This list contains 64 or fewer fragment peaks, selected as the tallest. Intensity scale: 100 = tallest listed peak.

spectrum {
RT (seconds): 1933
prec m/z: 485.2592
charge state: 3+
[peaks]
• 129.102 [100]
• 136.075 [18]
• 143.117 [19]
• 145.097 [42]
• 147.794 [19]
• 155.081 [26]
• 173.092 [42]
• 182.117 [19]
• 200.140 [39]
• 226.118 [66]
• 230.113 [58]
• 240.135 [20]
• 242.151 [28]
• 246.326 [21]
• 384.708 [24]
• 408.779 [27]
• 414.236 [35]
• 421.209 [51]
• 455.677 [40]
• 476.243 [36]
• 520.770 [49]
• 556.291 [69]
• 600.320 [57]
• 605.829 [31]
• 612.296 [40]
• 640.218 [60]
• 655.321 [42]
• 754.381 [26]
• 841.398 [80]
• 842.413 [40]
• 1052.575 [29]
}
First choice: ATAVAAKPEEQKPN
Probability: 0.90
Formula: C62H104N18O22; Error: -1.0 ppm; Intensity explained: 55%; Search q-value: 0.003; Measured neutral mass: 1452.756 Da; Specificity: one end was not made by the enzyme
Explained peaks: 145.097: a2, 155.081: b2-H2O, 173.092: b2, 200.140: int. AK, 226.118: b3-H2O, 230.113: y2, 242.151: int. AVA, 414.236: b5, 421.209: y7 2+, 476.243: b10-NH3 2+, 520.770: y9 2+, 556.291: y10 2+, 605.829: y11 2+, 612.296: int. PEEQK, 841.398: y7

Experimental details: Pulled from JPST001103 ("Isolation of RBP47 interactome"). Taxonomy: Arabidopsis thaliana. Experimental condition: material: leaf; extract: anti-GFP immunoprecipitate, on-bead tryptic digest. Enzymatic digestion was performed using trypsin. Tandem mass spectra were obtained on LTQ Orbitrap.